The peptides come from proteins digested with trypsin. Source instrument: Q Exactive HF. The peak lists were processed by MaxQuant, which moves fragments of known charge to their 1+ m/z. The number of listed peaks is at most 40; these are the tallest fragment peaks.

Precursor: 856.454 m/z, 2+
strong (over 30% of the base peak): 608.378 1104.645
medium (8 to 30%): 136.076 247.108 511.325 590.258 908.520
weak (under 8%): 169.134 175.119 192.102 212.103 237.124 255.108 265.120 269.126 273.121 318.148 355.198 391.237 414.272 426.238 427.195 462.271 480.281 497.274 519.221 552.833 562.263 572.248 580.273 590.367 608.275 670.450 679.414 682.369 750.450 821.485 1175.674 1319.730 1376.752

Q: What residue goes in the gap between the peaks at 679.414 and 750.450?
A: For a gap of 71.036, the match is alanine (A), with residue mass 71.037.

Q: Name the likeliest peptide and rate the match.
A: YTAGGSAPVSAAAPPPVAK (prob. 99%)

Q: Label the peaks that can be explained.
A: imm. Y (136.076), a2+ (237.124), b2-H2O+ (247.108), b2+ (265.120), int. AGGS (273.121), b3-H2O+ (318.148), int. SAPV (355.198), int. PPPV (391.237), y4+ (414.272), int. PVSAA (426.238), int. PPPVA (462.271), int. PVSAAA (497.274), y5+ (511.325), b6-H2O+ (519.221), a7+ (580.273), b7-H2O+ (590.258), b7+ (608.275), y6+ (608.378), y7+ (679.414), y8+ (750.450), y9+ (821.485), y10+ (908.520), y12+ (1104.645), y13+ (1175.674), y15+ (1319.730), y16+ (1376.752)

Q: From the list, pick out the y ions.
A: y4, y5, y6, y7, y8, y9, y10, y12, y13, y15 and y16.

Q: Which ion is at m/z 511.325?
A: The peak at m/z 511.325 comes from y5+, that is, the last 5 residues (PPVAK), charge 1+.

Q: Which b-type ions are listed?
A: b2 and b7.

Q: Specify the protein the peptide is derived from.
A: Uncharacterized protein (SMACR_08461, A0A8S8ZEN4), residues 159 to 177.